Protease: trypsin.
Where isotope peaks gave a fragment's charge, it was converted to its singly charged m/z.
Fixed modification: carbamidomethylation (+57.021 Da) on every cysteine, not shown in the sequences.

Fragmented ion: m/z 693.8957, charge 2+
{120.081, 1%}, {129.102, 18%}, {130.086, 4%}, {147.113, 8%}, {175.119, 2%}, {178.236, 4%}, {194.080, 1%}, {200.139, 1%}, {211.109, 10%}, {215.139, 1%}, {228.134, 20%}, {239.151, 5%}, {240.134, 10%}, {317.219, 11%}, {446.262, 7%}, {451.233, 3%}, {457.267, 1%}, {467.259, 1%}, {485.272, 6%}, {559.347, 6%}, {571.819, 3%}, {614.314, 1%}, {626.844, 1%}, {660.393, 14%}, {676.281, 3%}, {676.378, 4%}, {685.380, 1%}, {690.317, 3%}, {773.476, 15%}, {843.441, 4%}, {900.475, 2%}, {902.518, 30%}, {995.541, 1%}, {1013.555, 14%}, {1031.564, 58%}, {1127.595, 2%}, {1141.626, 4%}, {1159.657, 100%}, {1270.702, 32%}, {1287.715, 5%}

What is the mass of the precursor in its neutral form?
Using (m/z − 1.00728) × 2, the mass is 1385.777 Da.

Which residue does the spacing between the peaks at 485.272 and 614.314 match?
The spacing of 129.042 matches glutamate (E), whose residue mass is 129.043.

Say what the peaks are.
147.11 y1; 317.22 y3; 446.26 y4; 559.35 y5; 660.39 y6; 773.48 y7; 902.52 y8; 1031.56 y9; 1159.66 y10; 1287.72 y11; 228.13 b2; 485.27 b4; 614.31 b5; 1127.60 b10; 129.10 y1-H2O; 130.09 y1-NH3; 1013.56 y9-H2O; 571.82 y10-NH3^2; 211.11 b2-NH3; 467.26 b4-H2O; 200.14 a2; 685.38 precursor-NH3^2; 215.14 internal LT; 457.27 internal ELTL

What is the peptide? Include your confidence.
VQKEELTLEGIK [0.99]

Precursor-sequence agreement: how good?
Theory gives m/z 693.8956; the error is then +0.2 ppm.

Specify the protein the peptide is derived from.
Eukaryotic initiation factor 4A (LOC118273207, A0A2H1WDX4, Spodoptera frugiperda), residues 251 to 262 (other genes whose proteins hold it: 2).

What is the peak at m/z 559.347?
You are looking at y5 at m/z 559.347, which corresponds to the last 5 residues (LEGIK), charge 1+.

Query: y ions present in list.
y1, y3, y4, y5, y6, y7, y8, y9, y10 and y11.